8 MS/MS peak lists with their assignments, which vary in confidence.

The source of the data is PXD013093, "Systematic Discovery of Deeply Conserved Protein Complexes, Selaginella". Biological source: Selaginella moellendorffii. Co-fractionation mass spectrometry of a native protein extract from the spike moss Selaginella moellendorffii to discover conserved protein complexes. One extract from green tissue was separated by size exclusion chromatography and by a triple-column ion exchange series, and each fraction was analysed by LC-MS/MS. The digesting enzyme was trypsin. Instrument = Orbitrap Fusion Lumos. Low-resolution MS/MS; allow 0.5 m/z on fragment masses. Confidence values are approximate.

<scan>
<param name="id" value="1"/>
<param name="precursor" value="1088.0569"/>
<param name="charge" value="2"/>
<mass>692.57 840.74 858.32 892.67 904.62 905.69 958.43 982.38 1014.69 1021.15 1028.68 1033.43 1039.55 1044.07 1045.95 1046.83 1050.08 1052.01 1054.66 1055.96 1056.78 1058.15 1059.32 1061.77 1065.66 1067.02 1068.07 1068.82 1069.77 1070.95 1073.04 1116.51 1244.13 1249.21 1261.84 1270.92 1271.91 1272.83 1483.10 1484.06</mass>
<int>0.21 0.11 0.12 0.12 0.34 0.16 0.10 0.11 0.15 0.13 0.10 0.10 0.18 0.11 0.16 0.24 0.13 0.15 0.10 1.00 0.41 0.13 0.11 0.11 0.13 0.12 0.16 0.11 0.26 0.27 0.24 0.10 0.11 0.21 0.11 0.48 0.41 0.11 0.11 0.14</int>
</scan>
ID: unidentified

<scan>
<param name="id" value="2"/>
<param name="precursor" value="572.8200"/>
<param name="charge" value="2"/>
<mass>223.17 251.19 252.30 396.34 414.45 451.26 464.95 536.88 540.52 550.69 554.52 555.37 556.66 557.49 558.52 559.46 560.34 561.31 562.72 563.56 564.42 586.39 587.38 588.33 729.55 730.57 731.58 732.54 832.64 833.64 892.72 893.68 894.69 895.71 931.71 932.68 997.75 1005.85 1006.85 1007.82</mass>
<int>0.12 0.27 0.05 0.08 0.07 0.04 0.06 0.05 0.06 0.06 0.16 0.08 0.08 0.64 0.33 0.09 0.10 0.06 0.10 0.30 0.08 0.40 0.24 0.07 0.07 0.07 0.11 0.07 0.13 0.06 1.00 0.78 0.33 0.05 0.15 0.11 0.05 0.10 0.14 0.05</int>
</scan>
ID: HIYGDPLSLK at M+2 (low, 50%)
Labelled peaks: 892.72 is y8, 557.49 is y5, 586.39 is b5, 251.19 is b2, 223.17 is a2, 562.72 is prec-H2O++, 1005.85 is y9, 396.34 is b3-H2O, 414.45 is b3, 729.55 is y7, 540.52 is y5-NH3

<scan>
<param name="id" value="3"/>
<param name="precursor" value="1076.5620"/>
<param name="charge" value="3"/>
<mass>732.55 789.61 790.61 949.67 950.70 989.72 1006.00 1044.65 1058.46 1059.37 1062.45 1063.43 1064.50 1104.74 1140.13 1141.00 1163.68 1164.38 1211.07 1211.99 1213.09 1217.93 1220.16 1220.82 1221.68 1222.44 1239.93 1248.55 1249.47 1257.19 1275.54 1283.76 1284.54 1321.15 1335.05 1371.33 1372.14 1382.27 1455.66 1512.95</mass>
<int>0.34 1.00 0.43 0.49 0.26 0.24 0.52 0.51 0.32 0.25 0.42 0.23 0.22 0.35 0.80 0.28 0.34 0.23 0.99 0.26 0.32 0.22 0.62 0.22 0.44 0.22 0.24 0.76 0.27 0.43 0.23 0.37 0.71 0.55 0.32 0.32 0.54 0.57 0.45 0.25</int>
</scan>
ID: DGSLITGAAYPGHPEFIGLLLDSLGATIEN[+0.9840]GK (low, 50%) or DGSLITGAAYPGHPEFIGLLLDSLGATIENGK at M+1 (low, 40%)
Labelled peaks (top candidate): 1140.13 is y22++, 1248.55 is b25++, 1321.15 is y26++, 1372.14 is y27++, 1006.00 is b20++, 1455.66 is b29++, 1221.68 is y23++, 1257.19 is y24++, 1062.45 is b21++, 1283.76 is b26++, 1512.95 is b30++

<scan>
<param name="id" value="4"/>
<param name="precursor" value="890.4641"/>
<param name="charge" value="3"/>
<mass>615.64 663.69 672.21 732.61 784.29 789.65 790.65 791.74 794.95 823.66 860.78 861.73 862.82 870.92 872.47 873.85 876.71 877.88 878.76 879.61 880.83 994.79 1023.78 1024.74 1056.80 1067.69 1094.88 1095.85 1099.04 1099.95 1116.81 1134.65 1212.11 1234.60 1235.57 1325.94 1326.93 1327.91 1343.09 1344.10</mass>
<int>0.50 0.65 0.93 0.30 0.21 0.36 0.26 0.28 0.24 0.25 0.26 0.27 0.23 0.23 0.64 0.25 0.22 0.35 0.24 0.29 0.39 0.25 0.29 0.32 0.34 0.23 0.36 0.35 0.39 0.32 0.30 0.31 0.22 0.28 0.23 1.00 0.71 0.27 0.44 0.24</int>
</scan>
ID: SLAEAGLTHVHLLPSFDFGSVN[+0.9840]EVK at M+1 (low, 60%) or SLAEAGLTHVHLLPSFDFGSVNEVK at M+2 (very low, 10%)
Labelled peaks (top candidate): 672.21 is b13++, 615.64 is b12++, 1343.09 is b13, 880.83 is y8 or b9, 1134.65 is y21++, 1116.81 is b11, 1344.10 is b13 isotope

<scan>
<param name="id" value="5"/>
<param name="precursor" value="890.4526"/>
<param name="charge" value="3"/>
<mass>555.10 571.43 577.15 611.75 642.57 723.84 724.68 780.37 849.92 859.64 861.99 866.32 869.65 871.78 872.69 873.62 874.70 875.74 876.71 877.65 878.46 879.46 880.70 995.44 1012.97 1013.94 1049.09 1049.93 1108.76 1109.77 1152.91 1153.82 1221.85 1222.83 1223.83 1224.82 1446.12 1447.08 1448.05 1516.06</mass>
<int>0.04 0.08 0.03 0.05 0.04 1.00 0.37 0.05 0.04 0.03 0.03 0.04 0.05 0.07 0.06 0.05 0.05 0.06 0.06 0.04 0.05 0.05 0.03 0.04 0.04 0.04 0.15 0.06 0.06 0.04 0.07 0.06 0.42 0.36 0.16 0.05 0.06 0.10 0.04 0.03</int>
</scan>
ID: HINEDEQELLPPVPEGAGVAPPTEK at M+3 (medium, 80%)
Labelled peaks: 723.84 is y15++, 1221.85 is b10, 1222.83 is b10 isotope, 571.43 is y5, 1152.91 is y12, 1153.82 is y12 isotope, 1446.12 is y15, 1108.76 is b9, 611.75 is b10++, 780.37 is y16++, 869.65 is y9, 995.44 is b8, 555.10 is b9++, 1109.77 is b9 isotope, 642.57 is y6, 577.15 is y12++

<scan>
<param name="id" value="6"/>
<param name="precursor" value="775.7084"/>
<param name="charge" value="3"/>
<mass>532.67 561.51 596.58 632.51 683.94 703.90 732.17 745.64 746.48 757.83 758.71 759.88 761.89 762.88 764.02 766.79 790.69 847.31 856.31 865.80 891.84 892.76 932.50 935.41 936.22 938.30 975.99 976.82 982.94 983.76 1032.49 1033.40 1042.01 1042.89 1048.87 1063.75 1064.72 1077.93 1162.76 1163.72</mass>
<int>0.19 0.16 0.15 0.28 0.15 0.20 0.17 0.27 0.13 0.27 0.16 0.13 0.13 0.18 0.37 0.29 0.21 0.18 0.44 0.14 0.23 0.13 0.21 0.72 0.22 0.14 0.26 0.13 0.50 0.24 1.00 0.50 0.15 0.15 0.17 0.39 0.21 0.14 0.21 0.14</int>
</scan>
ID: AVATISAGN[+0.9840]DDFVGNM[+15.9949]IADAIDK (medium, 65%) or AVATISAGNDDFVGN[+0.9840]M[+15.9949]IADAIDK (very low, 20%)
Labelled peaks (top candidate): 1032.49 is b21++, 935.41 is y18++, 856.31 is y16++, 1063.75 is y10, 632.51 is y6, 745.64 is y7, 975.99 is b20++, 1162.76 is y11, 1064.72 is y10 isotope, 532.67 is y10++, 561.51 is y5, 596.58 is b7-H2O, 746.48 is y7 isotope

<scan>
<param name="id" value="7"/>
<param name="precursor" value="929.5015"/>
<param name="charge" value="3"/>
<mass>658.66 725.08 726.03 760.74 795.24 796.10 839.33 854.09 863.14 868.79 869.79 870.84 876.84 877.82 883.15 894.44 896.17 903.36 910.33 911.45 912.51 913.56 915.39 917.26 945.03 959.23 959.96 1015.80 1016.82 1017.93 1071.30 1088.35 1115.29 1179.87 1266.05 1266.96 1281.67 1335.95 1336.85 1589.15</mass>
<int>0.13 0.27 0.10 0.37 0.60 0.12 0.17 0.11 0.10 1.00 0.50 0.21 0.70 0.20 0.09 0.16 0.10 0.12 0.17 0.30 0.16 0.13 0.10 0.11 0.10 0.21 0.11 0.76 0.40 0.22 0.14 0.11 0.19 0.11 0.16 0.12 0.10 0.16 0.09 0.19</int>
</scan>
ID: AAGAILINDFYADLASYFPLPTTIVK at M+2 (fairly high, 90%)
Share of listed intensity explained: 60% | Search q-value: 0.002 | Residues the ladder does not order: A1-I7, N8-D13, S16-Y17, P19-L20, P21-K26
Labelled peaks: 868.79 is y8, 1015.80 is y9, 876.84 is b17-H2O++, 795.24 is b16-H2O++, 869.79 is y8 isotope, 1016.82 is y9 isotope, 760.74 is b15++, 725.08 is b14++, 959.23 is b18++, 1266.05 is y11, 1335.95 is b13, 658.66 is y6, 1266.96 is y11 isotope, 1088.35 is y19++

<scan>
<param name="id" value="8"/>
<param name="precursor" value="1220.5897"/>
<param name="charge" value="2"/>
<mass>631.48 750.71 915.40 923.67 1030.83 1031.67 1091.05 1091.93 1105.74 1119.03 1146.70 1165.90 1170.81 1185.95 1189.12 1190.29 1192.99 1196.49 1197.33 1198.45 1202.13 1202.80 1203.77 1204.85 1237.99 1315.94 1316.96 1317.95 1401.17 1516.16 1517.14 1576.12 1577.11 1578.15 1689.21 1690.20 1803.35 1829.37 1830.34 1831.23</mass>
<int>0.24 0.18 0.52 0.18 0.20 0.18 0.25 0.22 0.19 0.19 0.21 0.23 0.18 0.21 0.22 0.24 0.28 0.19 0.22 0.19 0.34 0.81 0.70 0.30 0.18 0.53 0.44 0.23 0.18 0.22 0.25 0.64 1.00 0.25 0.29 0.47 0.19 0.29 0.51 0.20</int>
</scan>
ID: EITISTDYSILGDANTISM[+15.9949]SYK at M+2 (low, 55%)
Labelled peaks: 1202.80 is y11, 1203.77 is y11 isotope, 1315.94 is y12, 1316.96 is y12 isotope, 1517.14 is y14 isotope, 631.48 is y5, 1516.16 is y14, 1030.83 is y9, 1105.74 is b10-H2O, 923.67 is b8